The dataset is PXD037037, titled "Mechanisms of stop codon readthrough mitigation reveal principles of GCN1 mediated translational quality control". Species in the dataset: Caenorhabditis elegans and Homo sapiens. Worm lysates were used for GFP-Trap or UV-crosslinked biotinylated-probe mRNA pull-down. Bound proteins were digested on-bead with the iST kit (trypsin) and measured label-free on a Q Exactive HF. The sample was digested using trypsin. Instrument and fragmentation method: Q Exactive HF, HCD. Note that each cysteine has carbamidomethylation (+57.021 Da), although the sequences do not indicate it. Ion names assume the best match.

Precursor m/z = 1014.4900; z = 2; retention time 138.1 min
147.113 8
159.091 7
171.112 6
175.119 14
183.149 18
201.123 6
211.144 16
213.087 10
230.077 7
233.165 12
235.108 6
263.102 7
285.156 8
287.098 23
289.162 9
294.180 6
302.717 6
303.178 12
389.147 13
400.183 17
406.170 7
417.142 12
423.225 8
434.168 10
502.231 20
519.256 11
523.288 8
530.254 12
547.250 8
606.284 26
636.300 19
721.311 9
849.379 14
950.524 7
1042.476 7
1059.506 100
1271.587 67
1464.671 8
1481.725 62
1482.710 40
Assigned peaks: 175.119 is y1 +R, 289.162 is y2 +N, 519.256 is y4 +TE, 606.284 is y5 +S, 721.311 is y6 +D, 849.379 is y7 +Q, 1059.506 is y9 +PI, 530.254 is y9²⁺, 1271.587 is y11 +PD, 636.300 is y11²⁺, 1481.725 is y13 +PL, 171.112 is b2 +IG, 285.156 is b3 +N, 400.183 is b4 +D, 547.250 is b5 +F, 502.231 is y4-NH3, 1042.476 is y9-NH3, 183.149 is int PL-CO, 211.144 is int PL, 213.087 is int PD, 230.077 is int ND, 235.108 is int DF-CO, 263.102 is int DF, 287.098 is int GND, 423.225 is int PLPD, 434.168 is int GNDF
Assignment: IGNDFPLPDPIQDSTENR (confidence 99%)
Precursor mass error: +2.9 ppm
Explained intensity: 77%
Backbone bonds with an ion: 12 of 17
From protein: Protein irg-7 (irg-7, A0A131MBU3)
Species: Caenorhabditis elegans
Neutral mass: 2026.965 Da